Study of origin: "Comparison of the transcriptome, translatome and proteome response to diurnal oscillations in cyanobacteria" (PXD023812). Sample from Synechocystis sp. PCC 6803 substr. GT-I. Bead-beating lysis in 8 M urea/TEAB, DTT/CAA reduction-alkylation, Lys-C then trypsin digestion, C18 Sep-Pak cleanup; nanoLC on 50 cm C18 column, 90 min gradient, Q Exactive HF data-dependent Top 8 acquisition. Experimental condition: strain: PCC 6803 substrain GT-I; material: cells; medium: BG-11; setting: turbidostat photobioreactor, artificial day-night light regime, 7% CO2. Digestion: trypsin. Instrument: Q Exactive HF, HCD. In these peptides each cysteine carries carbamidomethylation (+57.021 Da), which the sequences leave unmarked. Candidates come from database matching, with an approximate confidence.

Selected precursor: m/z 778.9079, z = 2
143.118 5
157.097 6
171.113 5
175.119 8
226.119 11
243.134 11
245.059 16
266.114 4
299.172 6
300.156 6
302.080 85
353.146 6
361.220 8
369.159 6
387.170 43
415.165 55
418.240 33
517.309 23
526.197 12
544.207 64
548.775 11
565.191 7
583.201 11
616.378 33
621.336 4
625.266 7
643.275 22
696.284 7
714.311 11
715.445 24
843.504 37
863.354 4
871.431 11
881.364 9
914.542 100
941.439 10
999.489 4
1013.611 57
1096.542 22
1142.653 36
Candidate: M[Oxidation]N[Ammonia-loss]GLEVAQVVVGSVR
Confidence: fair
Other contenders: none close
Peaks accounted for:
143.118 5 int. GL-CO
157.097 6 int. VG
171.113 5 int. GL
175.119 8 y1
226.119 11 n/a
243.134 11 int. LE
245.059 16 b2
266.114 4 n/a
299.172 6 int. VAQ
300.156 6 int. GLE
302.080 85 b3
353.146 6 n/a
361.220 8 y3
369.159 6 n/a
387.170 43 a4
415.165 55 b4
418.240 33 y4
517.309 23 y5
526.197 12 b5-H2O
544.207 64 b5
548.775 11 n/a
565.191 7 n/a
583.201 11 n/a
616.378 33 y6
621.336 4 n/a
625.266 7 b6-H2O
643.275 22 b6
696.284 7 n/a
714.311 11 b7
715.445 24 y7
843.504 37 y8
863.354 4 n/a
871.431 11 n/a
881.364 9 n/a
914.542 100 y9
941.439 10 b9
999.489 4 n/a
1013.611 57 y10
1096.542 22 n/a
1142.653 36 y11